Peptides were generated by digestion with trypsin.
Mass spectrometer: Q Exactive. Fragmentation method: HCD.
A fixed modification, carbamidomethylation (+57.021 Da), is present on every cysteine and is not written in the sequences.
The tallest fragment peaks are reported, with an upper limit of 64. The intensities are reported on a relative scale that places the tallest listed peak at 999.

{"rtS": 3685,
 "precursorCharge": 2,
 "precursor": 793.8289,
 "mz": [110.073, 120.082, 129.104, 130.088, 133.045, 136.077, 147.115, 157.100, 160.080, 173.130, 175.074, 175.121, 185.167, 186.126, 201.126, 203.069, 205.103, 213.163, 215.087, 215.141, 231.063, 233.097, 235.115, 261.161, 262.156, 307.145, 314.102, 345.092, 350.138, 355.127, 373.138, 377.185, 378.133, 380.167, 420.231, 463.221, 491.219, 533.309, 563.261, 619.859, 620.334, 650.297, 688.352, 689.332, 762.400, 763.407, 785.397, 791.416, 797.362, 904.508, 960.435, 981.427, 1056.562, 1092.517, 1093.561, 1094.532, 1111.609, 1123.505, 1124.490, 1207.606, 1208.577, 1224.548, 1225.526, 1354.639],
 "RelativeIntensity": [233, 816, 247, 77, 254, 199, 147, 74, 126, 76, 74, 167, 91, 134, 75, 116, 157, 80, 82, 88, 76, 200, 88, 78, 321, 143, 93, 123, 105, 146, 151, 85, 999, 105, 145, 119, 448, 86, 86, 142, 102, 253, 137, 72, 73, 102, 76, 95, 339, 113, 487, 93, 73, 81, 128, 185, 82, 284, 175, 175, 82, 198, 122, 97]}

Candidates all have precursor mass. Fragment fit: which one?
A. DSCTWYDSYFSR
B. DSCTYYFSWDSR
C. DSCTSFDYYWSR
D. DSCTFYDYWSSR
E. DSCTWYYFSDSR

The answer is B. The matched b and y ions number 5 for A, 10 for B, 5 for C, 5 for D and 6 for E.

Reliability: 0.99
Peaks accounted for: {"Imm-F": 120.082, "Imm-C(cam)": 133.045, "Imm-Y": 136.077, "a2": 175.074, "y1": 175.121, "b2": 203.069, "y2": 262.156, "b3-H2O": 345.092, "y3": 377.185, "y4": 563.261, "y5": 650.297, "y6": 797.362, "y7": 960.435, "y8": 1123.505, "y9": 1224.548}